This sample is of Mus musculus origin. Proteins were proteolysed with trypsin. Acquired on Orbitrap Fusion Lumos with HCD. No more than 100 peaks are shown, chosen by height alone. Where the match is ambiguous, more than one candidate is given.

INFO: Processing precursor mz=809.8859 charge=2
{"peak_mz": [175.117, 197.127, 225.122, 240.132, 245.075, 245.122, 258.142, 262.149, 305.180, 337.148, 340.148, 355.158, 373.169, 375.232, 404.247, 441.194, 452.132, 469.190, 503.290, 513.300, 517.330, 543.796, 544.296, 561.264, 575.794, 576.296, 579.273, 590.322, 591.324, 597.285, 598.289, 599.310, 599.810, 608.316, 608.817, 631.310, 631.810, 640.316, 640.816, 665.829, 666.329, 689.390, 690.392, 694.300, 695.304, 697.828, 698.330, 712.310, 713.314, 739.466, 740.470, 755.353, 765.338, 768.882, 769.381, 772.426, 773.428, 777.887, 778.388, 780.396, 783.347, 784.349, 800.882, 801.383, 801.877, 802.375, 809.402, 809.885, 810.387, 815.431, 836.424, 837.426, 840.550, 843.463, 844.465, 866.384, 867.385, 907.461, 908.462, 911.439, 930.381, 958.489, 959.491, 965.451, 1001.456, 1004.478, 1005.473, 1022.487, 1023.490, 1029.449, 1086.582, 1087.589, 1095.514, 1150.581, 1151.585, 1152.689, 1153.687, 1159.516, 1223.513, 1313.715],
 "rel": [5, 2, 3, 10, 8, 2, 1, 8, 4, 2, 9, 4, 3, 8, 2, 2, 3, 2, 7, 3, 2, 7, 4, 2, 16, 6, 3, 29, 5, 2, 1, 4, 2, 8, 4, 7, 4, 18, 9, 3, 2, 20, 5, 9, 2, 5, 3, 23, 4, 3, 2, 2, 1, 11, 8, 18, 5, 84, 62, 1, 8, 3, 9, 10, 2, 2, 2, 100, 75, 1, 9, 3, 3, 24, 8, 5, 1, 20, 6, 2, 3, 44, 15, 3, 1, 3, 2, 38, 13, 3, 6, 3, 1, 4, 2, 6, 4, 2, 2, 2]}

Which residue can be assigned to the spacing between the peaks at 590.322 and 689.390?
A residue mass of 99.068, that of valine (V), matches the observed gap of 99.068.

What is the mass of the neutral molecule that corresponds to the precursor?
1617.757 Da, found by subtracting 1.00728 from the m/z and multiplying the difference by 2.

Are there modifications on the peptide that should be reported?
Yes, record cyclisation to pyroglutamate on the N-terminus and oxidation on M8.

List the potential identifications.
[Gln->pyro-Glu]-QLDEKDAM[Oxidation]VSQLSR - 0.99

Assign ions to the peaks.
y1: 175.117
y2: 262.149
y3: 375.232
y4: 503.290
y5: 590.322
y6: 689.390
y7: 836.424
y8: 907.461
y9: 1022.487
y10: 1150.581
y10++: 575.794
y11++: 640.316
y12++: 697.828
b2: 225.122
b3: 340.148
b4: 469.190
b5: 597.285
b6: 712.310
b7: 783.347
b8: 930.381
b9: 1029.449
y2-NH3: 245.122
y7-CH4SO: 772.426
y8-CH4SO: 843.463
y9-CH4SO: 958.489
y9-H2O: 1004.478
y10-CH4SO: 1086.582
y10-CH4SO++: 543.796
y11-CH4SO++: 608.316
y11-H2O++: 631.310
y12-CH4SO++: 665.829
b5-H2O: 579.273
b6-H2O: 694.300
b7-H2O: 765.338
b8-CH4SO: 866.384
b9-CH4SO: 965.451
a2: 197.127
a4: 441.194
a7: 755.353
a9: 1001.456
p-CH4SO++: 777.887
p-H2O++: 800.882
p++: 809.885
internal-EK-H2O: 240.132
internal-DE: 245.075
internal-EK: 258.142
internal-DEK-H2O: 355.158
internal-DEK: 373.169
y10-CH4SO++ iso1: 544.296
y10++ iso1: 576.296
y5 iso1: 591.324
y11-CH4SO++ iso1: 608.817
y11-H2O++ iso1: 631.810
y11++ iso1: 640.816
y12-CH4SO++ iso1: 666.329
y6 iso1: 690.392
b6-H2O iso1: 695.304
y12++ iso1: 698.330
b6 iso1: 713.314
y7-CH4SO iso1: 773.428
p-CH4SO++ iso1: 778.388
b7 iso1: 784.349
p-H2O++ iso1: 801.383
p++ iso1: 810.387
y7 iso1: 837.426
y8-CH4SO iso1: 844.465
b8-CH4SO iso1: 867.385
y8 iso1: 908.462
y9-CH4SO iso1: 959.491
y9-H2O iso1: 1005.473
y9 iso1: 1023.490
y10-CH4SO iso1: 1087.589
y10 iso1: 1151.585

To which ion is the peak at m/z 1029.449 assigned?
m/z 1029.449 is b9: the first 9 residues (QLDEKDAMV), charge 1+.